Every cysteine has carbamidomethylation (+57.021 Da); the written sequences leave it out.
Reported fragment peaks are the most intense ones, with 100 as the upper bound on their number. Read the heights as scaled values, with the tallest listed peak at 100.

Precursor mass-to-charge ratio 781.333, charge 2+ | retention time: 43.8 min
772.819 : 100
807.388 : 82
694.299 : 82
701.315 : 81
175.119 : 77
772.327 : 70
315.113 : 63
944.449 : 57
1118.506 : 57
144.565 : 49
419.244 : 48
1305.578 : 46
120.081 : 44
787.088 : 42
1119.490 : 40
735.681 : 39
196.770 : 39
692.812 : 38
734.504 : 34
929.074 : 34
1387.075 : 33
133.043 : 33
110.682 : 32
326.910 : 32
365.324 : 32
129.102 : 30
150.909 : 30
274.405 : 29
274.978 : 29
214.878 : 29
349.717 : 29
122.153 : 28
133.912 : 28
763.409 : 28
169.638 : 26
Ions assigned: 175.119 -> y1 +R, 419.244 -> y3 +MI, 694.299 -> y5 +CD, 807.388 -> y6 +I, 944.449 -> y7 +H, 1118.506 -> y9 +SS, 701.315 -> y12^2+ +PGE, 315.113 -> b3 +CPG, 692.812 -> y12-17^2+, 133.043 -> a1, 772.327 -> parent-18^2+, 772.819 -> parent-17^2+
Possible peptides:
#1 CPGESSHICDMIR (99%)
Modifications: only the fixed ones | Molecular formula: C61H100N20O22S3 | Theoretical neutral mass: 1560.6483 Da | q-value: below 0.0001 | Organism: Dicentrarchus labrax | Neutral mass: 1560.651 Da

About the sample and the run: Sample source (organism): Dicentrarchus labrax. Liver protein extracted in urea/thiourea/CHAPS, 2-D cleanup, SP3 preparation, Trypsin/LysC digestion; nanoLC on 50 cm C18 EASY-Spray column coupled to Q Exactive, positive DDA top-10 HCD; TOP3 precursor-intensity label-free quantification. The sample: material: liver; time: 85 days of feeding. Proteins were digested with trypsin. Acquired on Q Exactive.